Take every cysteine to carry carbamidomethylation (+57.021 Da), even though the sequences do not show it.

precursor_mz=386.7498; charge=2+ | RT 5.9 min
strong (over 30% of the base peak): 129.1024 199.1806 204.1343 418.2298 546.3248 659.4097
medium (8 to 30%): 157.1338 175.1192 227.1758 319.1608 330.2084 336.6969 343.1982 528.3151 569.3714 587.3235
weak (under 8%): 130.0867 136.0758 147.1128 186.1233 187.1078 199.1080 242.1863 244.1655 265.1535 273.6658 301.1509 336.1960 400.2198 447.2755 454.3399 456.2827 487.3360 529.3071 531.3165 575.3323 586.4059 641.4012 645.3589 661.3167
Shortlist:
  LIKVDGK, 0.90
Monoisotopic mass: 771.4854 Da; Precursor error: -0.5 ppm; Backbone bonds with an ion: 6 of 6
Marked peaks: 546.3248 is y5 | 199.1806 is a2 | 129.1024 is y1-H2O | 204.1343 is y2 | 418.2298 is y4 | 659.4097 is y6 | 319.1608 is y3 | 343.1982 is int(KVD) | 528.3151 is y5-H2O | 569.3714 is b5 | 227.1758 is b2 | 330.2084 is y6^2 | 147.1128 is y1 | 186.1233 is y2-H2O | 400.2198 is y4-H2O | 641.4012 is y6-H2O | 265.1535 is y5-NH3^2 | 273.6658 is y5^2 | 456.2827 is int(IKVD) | 130.0867 is y1-NH3 | 187.1078 is y2-NH3 | 454.3399 is b4 | 242.1863 is int(IK) | 301.1509 is y3-H2O

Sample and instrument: The proteins were cleaved with trypsin. Fragmentation = HCD.